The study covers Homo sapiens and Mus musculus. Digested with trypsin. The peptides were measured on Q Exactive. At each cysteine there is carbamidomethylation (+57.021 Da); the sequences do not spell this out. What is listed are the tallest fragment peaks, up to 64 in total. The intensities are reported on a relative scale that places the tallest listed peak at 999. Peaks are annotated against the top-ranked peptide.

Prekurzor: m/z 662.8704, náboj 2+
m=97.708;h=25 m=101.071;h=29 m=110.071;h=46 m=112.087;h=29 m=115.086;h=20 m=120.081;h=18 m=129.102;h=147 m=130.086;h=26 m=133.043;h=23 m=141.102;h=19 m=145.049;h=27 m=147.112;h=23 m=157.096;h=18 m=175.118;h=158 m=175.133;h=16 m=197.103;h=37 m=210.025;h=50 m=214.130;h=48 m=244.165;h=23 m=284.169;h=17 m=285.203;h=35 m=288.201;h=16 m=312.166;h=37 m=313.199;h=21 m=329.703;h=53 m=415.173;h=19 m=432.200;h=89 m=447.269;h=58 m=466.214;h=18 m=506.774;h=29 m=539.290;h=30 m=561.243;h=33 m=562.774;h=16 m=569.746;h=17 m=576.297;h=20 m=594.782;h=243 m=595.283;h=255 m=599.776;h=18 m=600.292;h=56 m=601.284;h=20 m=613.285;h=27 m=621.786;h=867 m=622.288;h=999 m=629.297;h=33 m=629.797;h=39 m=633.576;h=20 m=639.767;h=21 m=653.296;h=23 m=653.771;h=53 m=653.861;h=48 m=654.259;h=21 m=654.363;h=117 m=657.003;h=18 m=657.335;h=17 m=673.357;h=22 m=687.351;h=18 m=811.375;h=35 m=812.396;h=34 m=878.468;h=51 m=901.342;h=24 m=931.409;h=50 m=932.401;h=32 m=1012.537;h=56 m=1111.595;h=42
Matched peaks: y1 +R (175.118), y4 +KGS (447.269), y6 +PE (673.357), y9 +PEL (1012.537), y9²⁺ (506.774), y10 +V (1111.595), b2 +GR (214.130), b3 +V (313.199), b5 +PE (539.290), b8 +LPE (878.468), b2-NH3 (197.103), a3 (285.203), precursor-H2O²⁺ (653.861), precursor-NH3²⁺ (654.363), immonium R-NH3 (112.087)
Sequences that fit: {"GRVPELPEKGSR": 0.99}
Mass error: +0.3 ppm
Share of listed intensity explained: 17%
Cleavages seen: 6 of 11
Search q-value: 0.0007
From protein: Zinc finger CCCH domain-containing protein 13 (ZC3H13, Q5T200)
Protein's organism: Homo sapiens
Observed mass: 1323.726 Da